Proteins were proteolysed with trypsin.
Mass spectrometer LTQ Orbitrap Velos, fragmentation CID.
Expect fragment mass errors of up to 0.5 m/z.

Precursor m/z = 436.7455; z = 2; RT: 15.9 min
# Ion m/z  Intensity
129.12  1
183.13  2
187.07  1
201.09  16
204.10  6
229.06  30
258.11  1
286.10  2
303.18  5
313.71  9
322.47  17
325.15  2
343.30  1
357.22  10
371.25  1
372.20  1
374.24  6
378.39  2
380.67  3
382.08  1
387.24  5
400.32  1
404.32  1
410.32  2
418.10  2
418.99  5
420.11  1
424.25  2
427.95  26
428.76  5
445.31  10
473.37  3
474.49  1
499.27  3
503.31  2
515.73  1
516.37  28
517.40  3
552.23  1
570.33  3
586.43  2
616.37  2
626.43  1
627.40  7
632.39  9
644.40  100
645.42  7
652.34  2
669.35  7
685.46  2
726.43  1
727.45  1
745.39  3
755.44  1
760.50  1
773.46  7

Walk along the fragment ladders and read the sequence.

Since the precursor at m/z 436.7455 has charge 2+, its neutral mass is 871.476 Da.

The y ladder begins at 19.018 (water plus a proton) and is read from the C-terminus:
y2 204.10: +185.08 = tentatively A + N, or G + K/Q, order unknown
y3 303.18: +99.08 = V
y4 374.24: +71.06 = A
y5 445.31: +71.07 = A
y6 516.37: +71.06 = A
y7 644.40: +128.03 = K/Q
y8 773.46: +129.06 = E
How far from the last y ion to MH+? 99.02 = V

Here is the b series, read from the N-terminus and starting from a proton (1.007):
b2 229.06: +228.05 = tentatively D + L/I, or E + V, or M + P, or N + N, order unknown
b3 357.22: +128.16 = K/Q
b? 570.33: +213.11 = tentatively G + R, or N + V, order unknown
b? 669.35: +99.02 = V
Taking water and the last b ion from MH+ leaves 185.12 = tentatively A + N, or G + K/Q, order unknown

Partial sequence: VE(K/Q)AAAV[185.08].

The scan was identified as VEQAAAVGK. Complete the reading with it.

185.08 = GK (calculated 185.116)
The peptide's calculated mass is 871.476 Da.

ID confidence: almost certain
Assigned peaks: 644.40 is y7 | 229.06 is b2 | 516.37 is y6 | 427.95 is parent-H2O^2 | 201.09 is a2 | 357.22 is b3 | 445.31 is y5 | 669.35 is b7 | 627.40 is y7-NH3 | 773.46 is y8 | 645.42 is y7+i | 374.24 is y4 | 204.10 is y2 | 303.18 is y3 | 387.24 is y8^2 | 570.33 is b6 | 517.40 is y6+i | 286.10 is y3-NH3